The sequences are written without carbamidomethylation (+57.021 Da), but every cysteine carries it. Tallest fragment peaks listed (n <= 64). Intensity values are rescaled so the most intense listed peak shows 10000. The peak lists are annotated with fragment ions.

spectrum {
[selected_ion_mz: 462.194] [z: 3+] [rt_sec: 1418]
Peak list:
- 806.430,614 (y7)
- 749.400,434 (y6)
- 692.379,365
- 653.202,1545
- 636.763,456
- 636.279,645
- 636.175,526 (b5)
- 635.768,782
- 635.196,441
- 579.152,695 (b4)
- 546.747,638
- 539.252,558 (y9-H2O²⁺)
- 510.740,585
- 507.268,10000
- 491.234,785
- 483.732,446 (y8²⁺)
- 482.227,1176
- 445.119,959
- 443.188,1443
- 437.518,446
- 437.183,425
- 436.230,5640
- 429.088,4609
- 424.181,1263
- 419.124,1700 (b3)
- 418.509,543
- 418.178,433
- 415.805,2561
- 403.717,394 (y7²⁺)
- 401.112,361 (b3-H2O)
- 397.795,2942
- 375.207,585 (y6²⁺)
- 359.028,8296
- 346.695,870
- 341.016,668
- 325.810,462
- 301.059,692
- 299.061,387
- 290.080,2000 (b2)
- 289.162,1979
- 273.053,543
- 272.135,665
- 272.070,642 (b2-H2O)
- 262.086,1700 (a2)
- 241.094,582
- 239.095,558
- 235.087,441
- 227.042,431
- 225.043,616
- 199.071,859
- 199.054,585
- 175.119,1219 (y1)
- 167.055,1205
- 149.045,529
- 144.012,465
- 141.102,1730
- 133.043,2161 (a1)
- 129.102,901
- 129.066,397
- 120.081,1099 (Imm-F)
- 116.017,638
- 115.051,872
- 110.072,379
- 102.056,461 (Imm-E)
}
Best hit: CEECGRAFAER
Confidence in the match: 0.55
Also possible: n/a
Neutral mass: 1383.560 Da

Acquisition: The sample material stems from Homo sapiens. Recorded for this sample: strain: Jurkat; extract: K-GG peptide immunoprecipitation; method: SILAC triple labelling (light/medium/heavy), basic reversed-phase fractionation; fraction: basic reversed-phase fraction 6. MS2 fragmentation method: HCD.